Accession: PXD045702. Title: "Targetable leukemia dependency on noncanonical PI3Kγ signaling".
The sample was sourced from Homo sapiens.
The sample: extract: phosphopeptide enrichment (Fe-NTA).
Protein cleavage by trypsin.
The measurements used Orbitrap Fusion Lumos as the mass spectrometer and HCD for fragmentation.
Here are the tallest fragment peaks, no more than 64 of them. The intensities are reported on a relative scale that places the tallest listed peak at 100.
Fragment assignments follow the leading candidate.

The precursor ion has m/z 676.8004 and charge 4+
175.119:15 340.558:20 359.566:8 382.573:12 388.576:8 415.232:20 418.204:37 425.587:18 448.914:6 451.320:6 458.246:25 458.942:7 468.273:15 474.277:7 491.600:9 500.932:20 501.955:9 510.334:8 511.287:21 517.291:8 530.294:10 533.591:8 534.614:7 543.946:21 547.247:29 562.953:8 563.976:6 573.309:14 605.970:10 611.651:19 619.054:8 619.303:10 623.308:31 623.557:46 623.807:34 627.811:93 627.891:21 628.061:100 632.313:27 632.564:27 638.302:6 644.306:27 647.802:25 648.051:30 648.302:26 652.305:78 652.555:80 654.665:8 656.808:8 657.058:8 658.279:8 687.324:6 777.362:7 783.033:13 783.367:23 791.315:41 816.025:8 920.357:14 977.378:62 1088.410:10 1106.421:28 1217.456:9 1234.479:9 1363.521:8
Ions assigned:
- y1 +R, 175.119
- y4 +GGE, 418.204
- y5 +E, 547.247
- y7 +DE, 791.315
- y8 +E, 920.357
- y9 +G, 977.378
- y10 +E, 1106.421
- y11 +Q, 1234.479
- y12 +E, 1363.521
- b8^3, 533.591
- y6-H2O, 658.279
- y10-H2O, 1088.410
- y11-NH3, 1217.456
- b4-H3PO4^2, 510.334
- p-H3PO4^4, 652.305
- p-H3PO4^4 M+1, 652.555
Best match: (+304.21)-RK(+304.21)GS(+79.97)GS(+79.97)EQEGEDEEGGER (prob. 99%)
Theoretical neutral mass: 2703.1672 Da; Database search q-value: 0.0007; Organism: Homo sapiens; Measured neutral mass: 2703.172 Da